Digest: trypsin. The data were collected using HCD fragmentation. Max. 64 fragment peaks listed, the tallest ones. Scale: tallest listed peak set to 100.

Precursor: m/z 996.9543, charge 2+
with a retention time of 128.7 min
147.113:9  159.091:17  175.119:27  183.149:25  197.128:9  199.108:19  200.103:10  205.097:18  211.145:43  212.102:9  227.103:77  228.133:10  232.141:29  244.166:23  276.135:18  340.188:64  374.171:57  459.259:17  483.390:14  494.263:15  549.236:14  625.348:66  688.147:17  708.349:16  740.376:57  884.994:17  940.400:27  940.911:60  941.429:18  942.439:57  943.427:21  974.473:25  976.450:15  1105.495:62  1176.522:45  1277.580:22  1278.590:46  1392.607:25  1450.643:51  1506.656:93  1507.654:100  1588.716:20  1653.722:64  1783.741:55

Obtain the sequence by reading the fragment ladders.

For precursor m/z 996.9543 and charge 2+: neutral mass 1991.894 Da.

y ladder, starting at 19.018 for water plus a proton, read from the C-terminus:
y1 175.119: +156.101 = R
y2 232.141: +57.022 = G
y(n) 625.348: +393.207 = an open gap
y(n) 740.376: +115.028 = D
y(n) 942.439: +202.063 = perhaps A + M, or D + S (order unknown)
y(n) 1105.495: +163.056 = Y
y(n) 1176.522: +71.027 = A
y(n) 1277.580: +101.058 = T
y(n) 1392.607: +115.027 = D
y(n) 1506.656: +114.049 = maybe N, or G + G
y(n) 1653.722: +147.066 = F
Last y -> MH+ (whole peptide): 339.18 = an open gap

b series, read from the N-terminus, beginning at a proton (1.007):
b2 211.145: +210.138 = perhaps L/I + P (order unknown)
b3 340.188: +129.043 = E

What the steps support is [210.138]EF[114.049]DTAY[202.063]D[393.207]GR; they leave the rest open.

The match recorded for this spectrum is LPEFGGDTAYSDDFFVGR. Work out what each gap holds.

- LP: calculated 210.137, observed 210.138
- GG: calculated 114.043, observed 114.049
- SD: calculated 202.059, observed 202.063
- FFV: calculated 393.205, observed 393.207
The whole peptide comes to 1991.890 Da, against 1991.894 measured.

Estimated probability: 0.99
Peak assignments:
y14 isotope: 1507.65
y14: 1506.66
int(PE): 227.10
y5: 625.35
y15: 1653.72
b3: 340.19
y9: 1105.50
y6: 740.38
y8: 942.44
int(PEF): 374.17
y10: 1176.52
b2: 211.15
y2: 232.14
y1: 175.12
y12: 1392.61
a2: 183.15
y11: 1277.58
int(PE-CO): 199.11
int(FG): 205.10